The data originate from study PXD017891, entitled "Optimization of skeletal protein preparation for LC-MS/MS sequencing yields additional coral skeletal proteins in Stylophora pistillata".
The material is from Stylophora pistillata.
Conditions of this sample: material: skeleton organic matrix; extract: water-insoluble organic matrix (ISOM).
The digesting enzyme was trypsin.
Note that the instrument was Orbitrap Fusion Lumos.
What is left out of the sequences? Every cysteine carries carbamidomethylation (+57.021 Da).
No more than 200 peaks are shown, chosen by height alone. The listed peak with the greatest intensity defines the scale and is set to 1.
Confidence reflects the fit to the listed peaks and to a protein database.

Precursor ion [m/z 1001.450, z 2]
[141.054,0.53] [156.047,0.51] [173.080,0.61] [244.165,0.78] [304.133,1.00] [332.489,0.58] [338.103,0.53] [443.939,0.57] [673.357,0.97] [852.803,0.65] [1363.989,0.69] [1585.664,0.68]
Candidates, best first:
#1 GVM[+15.9949]IDGDEYTTMPQGFPK, low, 60%
#2 another sequence or form, low, 40%
Neutral mass: 2000.885 Da
Labelled peaks: 304.133: b3, 673.357: y6, 244.165: y2, 1585.664: y14